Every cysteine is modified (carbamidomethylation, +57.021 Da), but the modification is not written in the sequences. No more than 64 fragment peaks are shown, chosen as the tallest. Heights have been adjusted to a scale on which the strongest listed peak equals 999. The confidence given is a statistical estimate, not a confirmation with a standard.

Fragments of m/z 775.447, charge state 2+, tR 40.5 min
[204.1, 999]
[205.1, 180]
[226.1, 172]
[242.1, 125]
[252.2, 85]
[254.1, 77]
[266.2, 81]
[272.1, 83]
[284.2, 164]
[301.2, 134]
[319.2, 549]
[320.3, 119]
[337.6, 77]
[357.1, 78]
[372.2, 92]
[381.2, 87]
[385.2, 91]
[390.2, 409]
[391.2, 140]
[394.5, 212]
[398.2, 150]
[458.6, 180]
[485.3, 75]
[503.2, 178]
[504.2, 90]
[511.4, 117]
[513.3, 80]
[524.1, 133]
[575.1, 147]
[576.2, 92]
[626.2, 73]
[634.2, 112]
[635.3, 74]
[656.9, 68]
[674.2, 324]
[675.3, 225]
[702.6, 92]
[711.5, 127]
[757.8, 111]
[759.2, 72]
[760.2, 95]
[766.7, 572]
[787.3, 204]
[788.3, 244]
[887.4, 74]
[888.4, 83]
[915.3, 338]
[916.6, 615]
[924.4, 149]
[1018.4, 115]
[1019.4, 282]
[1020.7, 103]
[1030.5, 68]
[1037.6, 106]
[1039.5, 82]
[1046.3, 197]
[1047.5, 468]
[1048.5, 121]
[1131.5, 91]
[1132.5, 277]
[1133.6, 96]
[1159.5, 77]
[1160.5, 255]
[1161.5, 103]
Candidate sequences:
#1 KPSSILGGWIINHK | 99%
PTMs: none
Chemical formula: C72H116N20O18
Calculated monoisotopic mass: 1548.8776 Da
Explained intensity: 19%
Cleavages seen: 7 of 13
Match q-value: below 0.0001
Peaks accounted for:
766.7 p-H2O(2+)
226.1 b2
284.2 y2
398.2 y3
924.4 y8
711.5 y13(2+)
511.4 y4
1037.6 y9
372.2 a4
381.2 y3-NH3
1039.5 b10
266.2 y2-H2O
513.3 b5
485.3 a5
626.2 b6

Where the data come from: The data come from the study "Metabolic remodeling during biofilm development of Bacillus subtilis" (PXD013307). Species of origin: Bacillus subtilis subsp. subtilis NCIB 3610 = ATCC 6051 = DSM 10. Recorded for this sample: strain: NCIB 3610; material: pellicle biofilm cells; time: 28 h. Digestion enzyme: trypsin. The peptide ions were fragmented by HCD. MS2 resolution: low (0.5 m/z tolerance).